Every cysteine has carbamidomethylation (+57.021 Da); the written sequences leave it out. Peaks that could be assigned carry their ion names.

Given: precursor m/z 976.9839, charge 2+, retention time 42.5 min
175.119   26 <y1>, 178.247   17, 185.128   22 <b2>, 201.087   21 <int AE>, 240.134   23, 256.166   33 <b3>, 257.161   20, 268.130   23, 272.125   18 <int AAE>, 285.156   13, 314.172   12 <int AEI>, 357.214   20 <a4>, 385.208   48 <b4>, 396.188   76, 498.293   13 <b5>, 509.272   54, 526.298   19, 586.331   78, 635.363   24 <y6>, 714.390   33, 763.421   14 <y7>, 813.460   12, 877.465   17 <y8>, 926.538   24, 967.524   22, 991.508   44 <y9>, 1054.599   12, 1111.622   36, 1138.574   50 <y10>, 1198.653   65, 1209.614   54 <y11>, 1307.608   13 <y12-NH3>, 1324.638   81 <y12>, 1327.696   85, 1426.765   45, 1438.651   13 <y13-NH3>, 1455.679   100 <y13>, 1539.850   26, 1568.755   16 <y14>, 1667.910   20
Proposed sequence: LAAEIMDAFNNQGGAFKR [0.99]
Modifications: none; Calculated monoisotopic mass: 1951.9574 Da; Mass error: -2.1 ppm; Intensity explained: 48%; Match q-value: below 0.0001; Measured neutral mass: 1951.953 Da; Order not fixed by the main ion series: L1-A2, G13-K17

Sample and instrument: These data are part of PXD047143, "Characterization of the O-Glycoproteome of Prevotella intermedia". The sample was sourced from Prevotella intermedia ATCC 25611 = DSM 20706. Sample conditions: strain: ATCC 25611. The peptides come from proteins digested with trypsin. Acquired on Orbitrap Fusion Lumos.